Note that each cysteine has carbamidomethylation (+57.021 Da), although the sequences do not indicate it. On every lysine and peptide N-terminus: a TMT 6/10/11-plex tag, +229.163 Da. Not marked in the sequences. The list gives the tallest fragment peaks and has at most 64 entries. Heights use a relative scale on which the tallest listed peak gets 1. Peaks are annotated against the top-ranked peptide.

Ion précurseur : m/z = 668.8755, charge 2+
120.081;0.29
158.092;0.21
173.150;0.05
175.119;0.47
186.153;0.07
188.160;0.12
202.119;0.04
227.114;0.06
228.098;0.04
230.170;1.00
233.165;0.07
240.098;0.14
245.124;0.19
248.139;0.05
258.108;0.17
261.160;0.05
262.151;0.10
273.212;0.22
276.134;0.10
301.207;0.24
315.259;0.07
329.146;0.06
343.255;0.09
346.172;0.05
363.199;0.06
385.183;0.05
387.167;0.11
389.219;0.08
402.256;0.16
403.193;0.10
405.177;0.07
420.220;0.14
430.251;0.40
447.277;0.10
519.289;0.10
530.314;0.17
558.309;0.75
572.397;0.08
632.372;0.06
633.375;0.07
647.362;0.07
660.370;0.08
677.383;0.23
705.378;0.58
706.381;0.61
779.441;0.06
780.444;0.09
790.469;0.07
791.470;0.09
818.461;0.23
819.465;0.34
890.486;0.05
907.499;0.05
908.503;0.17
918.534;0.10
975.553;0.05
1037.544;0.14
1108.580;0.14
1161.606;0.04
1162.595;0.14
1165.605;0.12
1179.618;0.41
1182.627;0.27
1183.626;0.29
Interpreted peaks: y1 (175.119), y2 (262.151), y3 (363.199), y4 (420.220), y5 (519.289), y6 (632.372), y7 (779.441), y8 (907.499), b1 (301.207), b2 (430.251), b3 (558.309), b4 (705.378), b5 (818.461), y1-NH3 (158.092), y2-NH3 (245.124), y3-NH3 (346.172), y4-NH3 (403.193), a1 (273.212), a2 (402.256), a3 (530.314), a4 (677.383), a5 (790.469), int FL-CO (233.165), int EQ-H2O (240.098), int QF-CO (248.139), int EQ (258.108), int FL (261.160), int QF (276.134), int EQF-H2O (387.167), int QFL (389.219), int EQF (405.177), F immonium (120.081), intact tag (230.170)
Candidate sequences: {"AEQFLVGTSR": "confident, 99%"}
Formula: C56[13C]4H98N15[15N]O18
Theoretical neutral mass: 1335.7350 Da
Cleavages seen: 9 of 9
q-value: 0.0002
Protein match: Echinoderm microtubule-associated protein-like 4 (Eml4, A0A0G2K2Z0)
Protein's organism: Rattus norvegicus
Order not fixed by the main ion series: none

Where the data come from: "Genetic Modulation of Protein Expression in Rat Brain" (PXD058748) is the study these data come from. Sample species: Rattus norvegicus. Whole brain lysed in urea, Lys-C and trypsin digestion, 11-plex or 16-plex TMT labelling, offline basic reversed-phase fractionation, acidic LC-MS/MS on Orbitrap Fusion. Sample details: material: whole brain. enzyme=trypsin. Setup: Orbitrap Fusion, HCD.